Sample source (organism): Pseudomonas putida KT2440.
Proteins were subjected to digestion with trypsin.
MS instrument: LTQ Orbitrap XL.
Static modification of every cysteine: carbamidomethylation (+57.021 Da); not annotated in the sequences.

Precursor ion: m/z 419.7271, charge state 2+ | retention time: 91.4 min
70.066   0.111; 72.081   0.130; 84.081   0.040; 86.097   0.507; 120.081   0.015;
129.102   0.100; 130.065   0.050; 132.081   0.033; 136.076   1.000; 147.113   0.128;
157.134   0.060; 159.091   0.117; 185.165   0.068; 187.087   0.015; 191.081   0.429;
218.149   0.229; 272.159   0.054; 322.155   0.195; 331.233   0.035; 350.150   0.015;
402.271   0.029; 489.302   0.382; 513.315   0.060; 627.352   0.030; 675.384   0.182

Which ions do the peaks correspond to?
84.08 (imm K-NH3); 86.10 (imm L/I); 129.10 (y1-H2O); 136.08 (imm Y); 147.11 (y1); 159.09 (imm W); 218.15 (y2); 272.16 (SAI internal); 322.16 (a2); 331.23 (y3); 350.15 (b2); 402.27 (y4); 489.30 (y5); 675.38 (y6)

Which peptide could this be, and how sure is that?
YWSAIAK (confidence 99%)

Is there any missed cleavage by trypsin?
Missed sites: 0.